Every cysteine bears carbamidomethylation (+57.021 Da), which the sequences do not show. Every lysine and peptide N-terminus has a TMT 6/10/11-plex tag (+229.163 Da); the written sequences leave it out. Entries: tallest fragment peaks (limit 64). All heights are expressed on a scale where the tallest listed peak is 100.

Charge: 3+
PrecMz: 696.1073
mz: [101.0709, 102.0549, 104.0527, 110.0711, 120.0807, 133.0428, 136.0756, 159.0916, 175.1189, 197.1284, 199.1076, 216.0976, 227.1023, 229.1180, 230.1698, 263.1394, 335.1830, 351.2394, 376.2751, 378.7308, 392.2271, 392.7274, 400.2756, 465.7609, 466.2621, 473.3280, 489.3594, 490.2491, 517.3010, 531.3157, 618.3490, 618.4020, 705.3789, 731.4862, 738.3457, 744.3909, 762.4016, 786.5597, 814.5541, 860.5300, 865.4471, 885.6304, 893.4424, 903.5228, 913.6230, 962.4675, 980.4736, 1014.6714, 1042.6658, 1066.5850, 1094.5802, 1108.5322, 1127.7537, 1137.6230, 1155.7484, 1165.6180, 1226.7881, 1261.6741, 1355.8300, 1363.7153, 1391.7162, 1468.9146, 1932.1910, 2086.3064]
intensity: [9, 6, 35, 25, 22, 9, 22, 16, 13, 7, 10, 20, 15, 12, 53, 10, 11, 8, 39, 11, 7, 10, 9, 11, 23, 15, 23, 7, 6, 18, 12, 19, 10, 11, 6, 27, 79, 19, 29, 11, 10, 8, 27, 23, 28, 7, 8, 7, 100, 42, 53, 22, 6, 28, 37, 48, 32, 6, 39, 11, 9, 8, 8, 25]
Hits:
- KNLVELAELELK	99%
PTMs: only the fixed ones | Monoisotopic mass: 2085.3018 Da | Share of listed intensity explained: 39% | Bond coverage: 10 of 11 | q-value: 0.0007 | Source protein: Sorting nexin-6 (SNX6, Q9UNH7) | Residues: 375-386 | Organism: Homo sapiens | Residues the ladder does not order: K1-N2
Matched peaks: y1 (376.2751) | y2 (489.3594) | y3 (618.4020) | y4 (731.4862) | y5 (860.5300) | b2(2+) (351.2394) | b3 (814.5541) | b4 (913.6230) | b5 (1042.6658) | b6 (1155.7484) | b7 (1226.7881) | b8 (1355.8300) | b9 (1468.9146) | a3 (786.5597) | a4 (885.6304) | a5 (1014.6714) | a6 (1127.7537) | p (2086.3064) | E immonium (102.0549) | cleaved tag (230.1698)

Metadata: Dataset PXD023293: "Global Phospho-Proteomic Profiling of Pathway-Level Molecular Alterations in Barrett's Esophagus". Derived from Homo sapiens. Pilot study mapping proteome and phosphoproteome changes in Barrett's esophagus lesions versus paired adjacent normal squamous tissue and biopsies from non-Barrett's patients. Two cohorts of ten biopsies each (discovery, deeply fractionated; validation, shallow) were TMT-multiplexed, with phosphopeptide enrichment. Experimental condition: material: esophageal biopsy; multiplexed: Barrett's esophagus, paired adjacent normal and non-Barrett's control biopsies. The proteins had been digested by trypsin. Instrument of acquisition: Q Exactive HF-X. Multiply charged fragments may be listed at their singly charged m/z, since the data were charge-deconvoluted.